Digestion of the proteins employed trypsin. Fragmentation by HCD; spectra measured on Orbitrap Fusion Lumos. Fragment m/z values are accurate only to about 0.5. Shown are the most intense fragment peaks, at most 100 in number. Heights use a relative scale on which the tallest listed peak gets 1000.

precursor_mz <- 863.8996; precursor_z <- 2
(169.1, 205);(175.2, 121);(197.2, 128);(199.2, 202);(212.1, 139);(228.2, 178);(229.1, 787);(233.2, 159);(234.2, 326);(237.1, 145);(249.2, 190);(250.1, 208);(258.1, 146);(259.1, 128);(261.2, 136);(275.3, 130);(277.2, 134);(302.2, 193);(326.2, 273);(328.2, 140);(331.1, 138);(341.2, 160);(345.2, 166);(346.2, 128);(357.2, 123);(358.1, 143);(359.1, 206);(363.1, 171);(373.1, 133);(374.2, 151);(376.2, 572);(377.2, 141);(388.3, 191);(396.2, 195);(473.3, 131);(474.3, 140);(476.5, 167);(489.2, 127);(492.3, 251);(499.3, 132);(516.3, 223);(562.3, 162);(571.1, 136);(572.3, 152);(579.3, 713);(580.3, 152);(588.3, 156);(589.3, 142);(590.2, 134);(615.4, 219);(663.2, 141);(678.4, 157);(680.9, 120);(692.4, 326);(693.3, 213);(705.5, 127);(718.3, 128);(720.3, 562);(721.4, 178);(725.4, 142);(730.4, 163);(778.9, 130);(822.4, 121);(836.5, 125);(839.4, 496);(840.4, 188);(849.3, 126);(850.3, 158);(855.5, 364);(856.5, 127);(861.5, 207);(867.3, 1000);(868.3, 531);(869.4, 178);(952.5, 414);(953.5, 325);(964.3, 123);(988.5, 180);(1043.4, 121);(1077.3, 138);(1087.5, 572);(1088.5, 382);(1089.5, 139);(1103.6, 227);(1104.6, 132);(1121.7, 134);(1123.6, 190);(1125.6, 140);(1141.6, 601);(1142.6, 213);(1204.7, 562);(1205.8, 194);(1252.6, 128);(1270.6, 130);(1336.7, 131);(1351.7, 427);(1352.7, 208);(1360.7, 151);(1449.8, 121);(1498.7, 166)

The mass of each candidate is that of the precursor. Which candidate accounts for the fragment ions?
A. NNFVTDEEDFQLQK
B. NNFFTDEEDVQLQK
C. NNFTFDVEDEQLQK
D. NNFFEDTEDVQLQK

The answer is B.

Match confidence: 0.99
Assignments:
b2 229.1
b3 376.2
y10 1204.7
y11 1351.7
y9 1103.6
y4 516.3
y5 615.4
y11 13C 1352.7
b3-NH3 359.1
y10 13C 1205.8
y3 388.3
y8 988.5
y12 1498.7
y6 730.4
b7-H2O 850.3
y2-NH3 258.1
b3-H2O 358.1
b3 13C 377.2
b2-NH3 212.1
y4-NH3 499.3
y9 13C 1104.6
y2 275.3